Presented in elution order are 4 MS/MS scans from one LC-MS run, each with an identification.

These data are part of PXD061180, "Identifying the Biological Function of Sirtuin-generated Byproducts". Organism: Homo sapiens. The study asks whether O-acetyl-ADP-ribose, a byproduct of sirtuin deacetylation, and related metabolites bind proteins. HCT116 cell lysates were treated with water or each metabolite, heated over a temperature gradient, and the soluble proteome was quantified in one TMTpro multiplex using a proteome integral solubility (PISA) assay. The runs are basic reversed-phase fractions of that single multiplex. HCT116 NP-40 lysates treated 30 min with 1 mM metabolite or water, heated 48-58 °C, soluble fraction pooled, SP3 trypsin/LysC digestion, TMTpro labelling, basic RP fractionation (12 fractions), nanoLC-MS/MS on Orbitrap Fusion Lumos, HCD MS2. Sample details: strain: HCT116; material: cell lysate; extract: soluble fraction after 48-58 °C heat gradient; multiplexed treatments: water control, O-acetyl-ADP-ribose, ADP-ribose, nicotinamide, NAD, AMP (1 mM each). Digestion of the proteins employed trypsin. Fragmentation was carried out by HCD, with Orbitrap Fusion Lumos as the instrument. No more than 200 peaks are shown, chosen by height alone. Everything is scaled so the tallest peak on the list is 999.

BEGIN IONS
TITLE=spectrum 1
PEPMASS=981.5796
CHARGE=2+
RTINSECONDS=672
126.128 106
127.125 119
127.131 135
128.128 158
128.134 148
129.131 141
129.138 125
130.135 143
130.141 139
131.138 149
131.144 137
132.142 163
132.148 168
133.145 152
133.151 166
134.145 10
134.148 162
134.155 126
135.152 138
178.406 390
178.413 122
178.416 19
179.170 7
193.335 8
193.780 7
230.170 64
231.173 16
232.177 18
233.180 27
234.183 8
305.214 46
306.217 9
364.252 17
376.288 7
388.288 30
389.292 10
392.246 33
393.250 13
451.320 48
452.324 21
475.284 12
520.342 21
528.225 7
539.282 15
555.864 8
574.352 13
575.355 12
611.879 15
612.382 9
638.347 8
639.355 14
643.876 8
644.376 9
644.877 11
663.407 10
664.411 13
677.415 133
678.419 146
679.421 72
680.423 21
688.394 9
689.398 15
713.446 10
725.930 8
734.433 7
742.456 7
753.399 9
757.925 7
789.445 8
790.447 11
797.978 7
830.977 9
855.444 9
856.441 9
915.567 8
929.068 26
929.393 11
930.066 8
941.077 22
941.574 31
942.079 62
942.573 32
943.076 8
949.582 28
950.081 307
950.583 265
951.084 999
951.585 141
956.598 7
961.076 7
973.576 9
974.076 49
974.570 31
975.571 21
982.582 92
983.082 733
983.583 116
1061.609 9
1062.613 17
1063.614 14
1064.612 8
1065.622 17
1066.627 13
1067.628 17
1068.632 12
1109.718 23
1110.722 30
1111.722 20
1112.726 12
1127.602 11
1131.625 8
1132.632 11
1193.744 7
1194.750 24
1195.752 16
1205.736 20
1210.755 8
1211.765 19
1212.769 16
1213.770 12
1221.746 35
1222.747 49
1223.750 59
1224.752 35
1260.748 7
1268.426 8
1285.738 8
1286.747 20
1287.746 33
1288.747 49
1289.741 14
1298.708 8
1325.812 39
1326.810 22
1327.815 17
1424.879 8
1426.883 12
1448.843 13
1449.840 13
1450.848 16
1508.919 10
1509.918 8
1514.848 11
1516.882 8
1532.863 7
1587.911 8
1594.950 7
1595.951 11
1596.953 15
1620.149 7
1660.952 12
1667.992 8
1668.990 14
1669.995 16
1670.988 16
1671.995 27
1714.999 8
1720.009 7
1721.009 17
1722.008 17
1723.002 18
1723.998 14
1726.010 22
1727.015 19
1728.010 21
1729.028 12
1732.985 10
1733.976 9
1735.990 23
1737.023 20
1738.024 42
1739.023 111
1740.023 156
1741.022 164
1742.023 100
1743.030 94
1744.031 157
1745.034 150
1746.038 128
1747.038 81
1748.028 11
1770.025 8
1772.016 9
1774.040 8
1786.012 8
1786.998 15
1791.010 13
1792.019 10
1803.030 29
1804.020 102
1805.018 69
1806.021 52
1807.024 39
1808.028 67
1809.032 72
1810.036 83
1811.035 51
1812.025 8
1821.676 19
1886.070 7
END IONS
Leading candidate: (tmtpro)-SM(ox)VNTK(tmtpro)PEK(tmtpro) [90%]
Modifications: a TMTpro tag on the N-terminus, oxidation on M2, a TMTpro tag on K6 and a TMTpro tag on K9
Elemental formula: C67[13C]21H151N15[15N]6O25S
Monoisotopic mass: 1961.1437 Da
Intensity explained: 32%
Bond coverage: 7 of 8
Protein's organism: Homo sapiens
Identified fragments: 126.128 is tag reporter, 127.125 is tag reporter, 127.131 is tag reporter, 128.128 is tag reporter, 128.134 is tag reporter, 129.131 is tag reporter, 129.138 is tag reporter, 130.135 is tag reporter, 130.141 is tag reporter, 131.138 is tag reporter, 131.144 is tag reporter, 132.142 is tag reporter, 132.148 is tag reporter, 133.145 is tag reporter, 133.151 is tag reporter, 134.145 is tag reporter, 134.148 is tag reporter, 134.155 is tag reporter, 135.152 is tag reporter, 305.214 is cleaved tag, 306.217 is cleaved tag isotope, 364.252 is a1, 392.246 is b1, 393.250 is b1 isotope, 451.320 is y1, 452.324 is y1 isotope, 475.284 is b2-64, 539.282 is b2, 574.352 is b3-64, 638.347 is b3, 677.415 is y3, 688.394 is b4-64, 789.445 is b5-64, 949.582 is precursor-64^2+, 1109.718 is y4, 1110.722 is y4 isotope, 1111.722 is y4 2nd isotope, 1112.726 is y4 3rd isotope, 1193.744 is y5-17, 1210.755 is y5, 1221.746 is b6-64, 1222.747 is b6-64 isotope, 1223.750 is b6-64 2nd isotope, 1224.752 is b6-64 3rd isotope, 1285.738 is b6

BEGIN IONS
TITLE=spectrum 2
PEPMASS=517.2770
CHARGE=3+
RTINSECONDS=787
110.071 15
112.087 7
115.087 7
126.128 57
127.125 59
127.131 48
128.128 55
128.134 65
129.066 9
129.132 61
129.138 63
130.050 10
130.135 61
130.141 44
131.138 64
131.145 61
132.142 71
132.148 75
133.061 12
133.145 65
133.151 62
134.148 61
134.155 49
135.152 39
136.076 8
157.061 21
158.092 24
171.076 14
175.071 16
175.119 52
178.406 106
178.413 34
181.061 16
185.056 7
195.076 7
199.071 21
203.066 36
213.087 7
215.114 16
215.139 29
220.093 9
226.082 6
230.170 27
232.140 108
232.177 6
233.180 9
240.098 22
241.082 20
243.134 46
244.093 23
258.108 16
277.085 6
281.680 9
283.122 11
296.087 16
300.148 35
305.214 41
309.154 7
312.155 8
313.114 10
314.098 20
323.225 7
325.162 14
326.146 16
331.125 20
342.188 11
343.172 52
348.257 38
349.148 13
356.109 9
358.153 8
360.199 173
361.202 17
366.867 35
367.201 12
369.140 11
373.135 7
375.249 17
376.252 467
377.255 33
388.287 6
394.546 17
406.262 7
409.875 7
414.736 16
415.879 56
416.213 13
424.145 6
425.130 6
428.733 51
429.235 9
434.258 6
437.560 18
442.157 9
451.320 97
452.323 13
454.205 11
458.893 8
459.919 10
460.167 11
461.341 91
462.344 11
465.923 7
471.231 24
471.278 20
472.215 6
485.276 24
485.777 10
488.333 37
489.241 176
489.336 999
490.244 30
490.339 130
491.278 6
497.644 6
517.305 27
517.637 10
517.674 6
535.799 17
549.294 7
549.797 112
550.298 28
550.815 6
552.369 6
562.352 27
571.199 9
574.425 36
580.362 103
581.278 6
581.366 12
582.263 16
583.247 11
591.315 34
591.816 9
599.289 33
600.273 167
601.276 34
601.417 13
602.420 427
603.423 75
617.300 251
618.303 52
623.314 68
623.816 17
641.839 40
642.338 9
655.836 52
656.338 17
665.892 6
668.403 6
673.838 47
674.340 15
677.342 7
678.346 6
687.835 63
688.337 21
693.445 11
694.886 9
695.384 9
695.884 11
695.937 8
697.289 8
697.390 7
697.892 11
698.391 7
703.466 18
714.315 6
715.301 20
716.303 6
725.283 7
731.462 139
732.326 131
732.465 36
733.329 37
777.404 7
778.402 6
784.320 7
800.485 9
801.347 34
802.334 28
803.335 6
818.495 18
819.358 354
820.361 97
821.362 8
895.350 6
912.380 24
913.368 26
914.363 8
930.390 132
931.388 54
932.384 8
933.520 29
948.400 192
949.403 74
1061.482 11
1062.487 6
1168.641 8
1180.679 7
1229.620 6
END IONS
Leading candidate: (tmtpro)-AIIESDQEQGR [99%]
Modifications: a TMTpro tag on the N-terminus
Elemental formula: C58[13C]7H109N17[15N]2O24
Monoisotopic mass: 1548.8068 Da
Intensity explained: 76%
Bond coverage: 10 of 10
Protein's organism: Homo sapiens
Identified fragments: 112.087 is R-17 immonium, 126.128 is tag reporter, 127.125 is tag reporter, 127.131 is tag reporter, 128.128 is tag reporter, 128.134 is tag reporter, 129.132 is tag reporter, 129.138 is tag reporter, 130.135 is tag reporter, 130.141 is tag reporter, 131.138 is tag reporter, 131.145 is tag reporter, 132.142 is tag reporter, 132.148 is tag reporter, 133.145 is tag reporter, 133.151 is tag reporter, 134.148 is tag reporter, 134.155 is tag reporter, 135.152 is tag reporter, 158.092 is y1-17, 175.071 is int. SD-28, 175.119 is y1, 185.056 is int. SD-18, 203.066 is int. SD, 215.114 is y2-17, 215.139 is int. IE-28, 232.140 is y2, 240.098 is int. QE-18, 243.134 is int. IE, 244.093 is int. DQ, 258.108 is int. QE, 300.148 is y5-18^2+, 305.214 is cleaved tag, 309.154 is y5^2+, 313.114 is int. SDQ-18, 331.125 is int. SDQ, 342.188 is y3-18, 343.172 is y3-17, 348.257 is a1, 358.153 is y6-17^2+, 360.199 is y3, 361.202 is y3 isotope, 373.135 is int. DQE, 376.252 is b1, 377.255 is b1 isotope, 460.167 is int. ESDQ, 461.341 is a2, 462.344 is a2 isotope, 471.231 is y4-18, 472.215 is y4-17, 489.241 is y4, 489.336 is b2, 490.244 is y4 isotope, 490.339 is b2 isotope, 574.425 is a3, 599.289 is y5-18, 600.273 is y5-17, 601.276 is y5-17 isotope, 602.420 is b3, 603.423 is b3 isotope, 617.300 is y5, 618.303 is y5 isotope, 703.466 is a4, 714.315 is y6-18, 715.301 is y6-17, 716.303 is y6-17 isotope, 731.462 is b4, 732.326 is y6, 732.465 is b4 isotope, 733.329 is y6 isotope, 800.485 is b5-18, 801.347 is y7-18, 802.334 is y7-17, 803.335 is y7-17 isotope, 818.495 is b5, 819.358 is y7, 820.361 is y7 isotope, 821.362 is y7 2nd isotope, 930.390 is y8-18, 931.388 is y8-18 isotope, 932.384 is y8-18 2nd isotope, 933.520 is b6, 948.400 is y8, 949.403 is y8 isotope, 1061.482 is y9, 1062.487 is y9 isotope

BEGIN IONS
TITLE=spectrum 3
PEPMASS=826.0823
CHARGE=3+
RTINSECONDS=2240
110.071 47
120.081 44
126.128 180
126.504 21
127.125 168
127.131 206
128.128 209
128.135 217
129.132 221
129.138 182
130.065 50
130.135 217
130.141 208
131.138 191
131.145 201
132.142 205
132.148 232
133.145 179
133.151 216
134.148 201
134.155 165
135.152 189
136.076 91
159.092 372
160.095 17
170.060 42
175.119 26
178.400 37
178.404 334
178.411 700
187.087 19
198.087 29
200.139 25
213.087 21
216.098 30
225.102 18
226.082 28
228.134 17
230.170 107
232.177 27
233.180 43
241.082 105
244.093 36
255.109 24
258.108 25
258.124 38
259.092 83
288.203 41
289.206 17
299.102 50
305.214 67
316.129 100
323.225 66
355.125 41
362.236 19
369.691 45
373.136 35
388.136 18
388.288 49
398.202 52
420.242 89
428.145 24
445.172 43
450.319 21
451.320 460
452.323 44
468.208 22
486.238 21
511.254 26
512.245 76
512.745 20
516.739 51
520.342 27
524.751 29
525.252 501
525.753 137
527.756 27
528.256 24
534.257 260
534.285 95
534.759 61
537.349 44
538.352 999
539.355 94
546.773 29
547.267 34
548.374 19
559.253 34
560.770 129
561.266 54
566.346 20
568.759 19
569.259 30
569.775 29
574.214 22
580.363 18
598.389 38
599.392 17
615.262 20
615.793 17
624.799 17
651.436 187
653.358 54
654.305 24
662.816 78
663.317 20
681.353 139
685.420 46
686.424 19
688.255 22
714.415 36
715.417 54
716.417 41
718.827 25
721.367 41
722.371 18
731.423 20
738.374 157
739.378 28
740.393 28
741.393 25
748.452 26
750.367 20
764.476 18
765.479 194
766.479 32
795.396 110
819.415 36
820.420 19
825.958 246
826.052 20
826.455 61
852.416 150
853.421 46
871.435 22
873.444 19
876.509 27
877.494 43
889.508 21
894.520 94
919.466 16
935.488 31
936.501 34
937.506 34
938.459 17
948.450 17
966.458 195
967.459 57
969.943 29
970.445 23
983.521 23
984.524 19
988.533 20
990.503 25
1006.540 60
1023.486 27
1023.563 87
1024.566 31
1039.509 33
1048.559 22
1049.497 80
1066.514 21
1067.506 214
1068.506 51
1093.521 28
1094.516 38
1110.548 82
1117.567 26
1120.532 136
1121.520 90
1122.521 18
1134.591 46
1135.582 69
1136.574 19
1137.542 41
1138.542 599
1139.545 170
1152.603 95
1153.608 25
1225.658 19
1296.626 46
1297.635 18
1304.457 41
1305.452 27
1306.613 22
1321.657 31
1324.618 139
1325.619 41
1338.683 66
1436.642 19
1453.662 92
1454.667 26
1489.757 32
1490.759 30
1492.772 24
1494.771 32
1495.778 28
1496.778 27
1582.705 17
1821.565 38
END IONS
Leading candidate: (tmtpro)-DNFGGGNTAWEEENLSK(tmtpro) [99%]
Modifications: a TMTpro tag on the N-terminus and a TMTpro tag on K17
Elemental formula: C95[13C]14H164N24[15N]4O37
Monoisotopic mass: 2475.2163 Da
Intensity explained: 65%
Bond coverage: 16 of 16
Protein's organism: Homo sapiens
Identified fragments: 120.081 is F immonium, 126.128 is tag reporter, 127.125 is tag reporter, 127.131 is tag reporter, 128.128 is tag reporter, 128.135 is tag reporter, 129.132 is tag reporter, 129.138 is tag reporter, 130.135 is tag reporter, 130.141 is tag reporter, 131.138 is tag reporter, 131.145 is tag reporter, 132.142 is tag reporter, 132.148 is tag reporter, 133.145 is tag reporter, 133.151 is tag reporter, 134.148 is tag reporter, 134.155 is tag reporter, 135.152 is tag reporter, 159.092 is W immonium, 160.095 is W immonium isotope, 198.087 is int. NT-18, 200.139 is int. NL-28, 216.098 is int. NT, 226.082 is int. EN-18, 228.134 is int. NL, 241.082 is int. EE-18, 244.093 is int. EN, 258.124 is int. AW, 259.092 is int. EE, 305.214 is cleaved tag, 316.129 is int. WE, 355.125 is int. EEN-18, 373.136 is int. EEN, 388.136 is int. EEE, 420.242 is b1, 445.172 is int. WEE, 451.320 is y1, 452.323 is y1 isotope, 520.342 is y2-18, 534.285 is b2, 538.352 is y2, 539.355 is y2 isotope, 574.214 is int. WEEE, 651.436 is y3, 653.358 is a3, 681.353 is b3, 738.374 is b4, 739.378 is b4 isotope, 748.452 is y4-17, 765.479 is y4, 766.479 is y4 isotope, 795.396 is b5, 852.416 is b6, 853.421 is b6 isotope, 876.509 is y5-18, 877.494 is y5-17, 894.520 is y5, 938.459 is a7, 948.450 is b7-18, 966.458 is b7, 967.459 is b7 isotope, 1006.540 is y6-17, 1023.563 is y6, 1024.566 is y6 isotope, 1039.509 is a8, 1049.497 is b8-18, 1067.506 is b8, 1068.506 is b8 isotope, 1110.548 is a9, 1120.532 is b9-18, 1121.520 is b9-17, 1122.521 is b9-17 isotope, 1134.591 is y7-18, 1135.582 is y7-17, 1138.542 is b9, 1139.545 is b9 isotope, 1152.603 is y7, 1153.608 is y7 isotope, 1296.626 is a10, 1297.635 is a10 isotope, 1306.613 is b10-18, 1321.657 is y8-17, 1324.618 is b10, 1325.619 is b10 isotope, 1338.683 is y8, 1436.642 is b11-17, 1453.662 is b11, 1454.667 is b11 isotope, 1582.705 is b12

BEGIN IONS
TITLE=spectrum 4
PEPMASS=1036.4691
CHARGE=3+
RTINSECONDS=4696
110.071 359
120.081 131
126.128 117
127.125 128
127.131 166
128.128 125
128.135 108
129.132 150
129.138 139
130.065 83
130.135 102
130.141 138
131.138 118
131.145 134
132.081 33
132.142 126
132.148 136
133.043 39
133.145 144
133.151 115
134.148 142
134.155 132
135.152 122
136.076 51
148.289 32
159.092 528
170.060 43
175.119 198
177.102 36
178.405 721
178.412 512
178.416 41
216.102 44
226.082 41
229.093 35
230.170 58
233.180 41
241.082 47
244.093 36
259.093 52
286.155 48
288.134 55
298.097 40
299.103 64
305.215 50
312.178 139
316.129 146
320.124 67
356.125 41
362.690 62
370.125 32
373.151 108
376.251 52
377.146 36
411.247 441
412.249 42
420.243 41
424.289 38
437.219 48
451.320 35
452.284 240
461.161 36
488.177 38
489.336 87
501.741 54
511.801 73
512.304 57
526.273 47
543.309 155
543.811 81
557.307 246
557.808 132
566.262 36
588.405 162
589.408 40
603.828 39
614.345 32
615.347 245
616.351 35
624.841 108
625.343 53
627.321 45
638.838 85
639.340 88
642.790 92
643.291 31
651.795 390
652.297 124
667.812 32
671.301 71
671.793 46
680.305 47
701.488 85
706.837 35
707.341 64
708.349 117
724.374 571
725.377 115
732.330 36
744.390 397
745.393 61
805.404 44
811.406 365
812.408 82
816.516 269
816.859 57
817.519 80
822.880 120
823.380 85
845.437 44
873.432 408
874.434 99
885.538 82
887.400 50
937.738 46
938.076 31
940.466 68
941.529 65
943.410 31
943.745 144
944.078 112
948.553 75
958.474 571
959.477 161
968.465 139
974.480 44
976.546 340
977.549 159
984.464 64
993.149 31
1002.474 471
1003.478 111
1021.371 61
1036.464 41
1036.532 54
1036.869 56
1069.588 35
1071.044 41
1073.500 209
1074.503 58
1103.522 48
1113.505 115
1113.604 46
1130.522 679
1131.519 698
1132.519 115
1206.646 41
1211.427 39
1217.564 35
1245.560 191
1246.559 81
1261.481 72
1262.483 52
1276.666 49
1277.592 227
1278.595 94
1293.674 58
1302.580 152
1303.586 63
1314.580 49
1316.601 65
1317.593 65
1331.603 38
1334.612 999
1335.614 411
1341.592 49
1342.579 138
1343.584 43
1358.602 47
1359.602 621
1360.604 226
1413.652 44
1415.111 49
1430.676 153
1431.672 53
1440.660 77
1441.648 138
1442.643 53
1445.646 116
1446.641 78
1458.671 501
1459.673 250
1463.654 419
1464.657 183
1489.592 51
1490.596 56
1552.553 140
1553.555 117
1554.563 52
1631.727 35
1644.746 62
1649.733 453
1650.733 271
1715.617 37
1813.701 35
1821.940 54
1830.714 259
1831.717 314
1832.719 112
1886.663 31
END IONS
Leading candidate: (tmtpro)-FYEEEENGGVWEGFGDFSPTDVHR [99%]
Modifications: a TMTpro tag on the N-terminus
Elemental formula: C134[13C]7H192N32[15N]2O46
Monoisotopic mass: 3106.3905 Da
Intensity explained: 67%
Bond coverage: 23 of 23
Protein's organism: Homo sapiens
Identified fragments: 110.071 is H immonium, 120.081 is F immonium, 126.128 is tag reporter, 127.125 is tag reporter, 127.131 is tag reporter, 128.128 is tag reporter, 128.135 is tag reporter, 129.132 is tag reporter, 129.138 is tag reporter, 130.135 is tag reporter, 130.141 is tag reporter, 131.138 is tag reporter, 131.145 is tag reporter, 132.142 is tag reporter, 132.148 is tag reporter, 133.145 is tag reporter, 133.151 is tag reporter, 134.148 is tag reporter, 134.155 is tag reporter, 135.152 is tag reporter, 136.076 is Y immonium, 159.092 is W immonium, 175.119 is y1, 226.082 is int. EN-18, 229.093 is int. NGG, 241.082 is int. EE-18, 244.093 is int. EN, 259.093 is int. EE, 286.155 is int. VW, 288.134 is int. WE-28, 305.215 is cleaved tag, 312.178 is y2, 316.129 is int. WE, 320.124 is int. FGD, 362.690 is y6^2+, 373.151 is int. WEG, 377.146 is int. GFGD, 411.247 is y3, 412.249 is y3 isotope, 424.289 is a1, 452.284 is b1, 526.273 is y4, 615.347 is b2, 616.351 is b2 isotope, 627.321 is y5, 667.812 is y12^2+, 707.341 is y6-17, 724.374 is y6, 725.377 is y6 isotope, 732.330 is y13^2+, 744.390 is b3, 745.393 is b3 isotope, 811.406 is y7, 812.408 is y7 isotope, 845.437 is a4, 873.432 is b4, 874.434 is b4 isotope, 940.466 is y8-18, 958.474 is y8, 959.477 is y8 isotope, 974.480 is a5, 984.464 is b5-18, 1002.474 is b5, 1003.478 is b5 isotope, 1036.464 is precursor^3+, 1073.500 is y9, 1074.503 is y9 isotope, 1103.522 is a6, 1113.505 is b6-18, 1130.522 is y10, 1131.519 is b6, 1132.519 is b6 isotope, 1217.564 is a7, 1245.560 is b7, 1246.559 is b7 isotope, 1277.592 is y11, 1278.595 is y11 isotope, 1302.580 is b8, 1303.586 is b8 isotope, 1316.601 is y12-18, 1331.603 is a9, 1334.612 is y12, 1335.614 is y12 isotope, 1341.592 is b9-18, 1342.579 is b9-17, 1343.584 is b9-17 isotope, 1359.602 is b9, 1360.604 is b9 isotope, 1430.676 is a10, 1431.672 is a10 isotope, 1440.660 is b10-18, 1441.648 is b10-17, 1442.643 is b10-17 isotope, 1445.646 is y13-18, 1446.641 is y13-18 isotope, 1458.671 is b10, 1459.673 is b10 isotope, 1463.654 is y13, 1464.657 is y13 isotope, 1631.727 is y14-18, 1644.746 is b11, 1649.733 is y14, 1650.733 is y14 isotope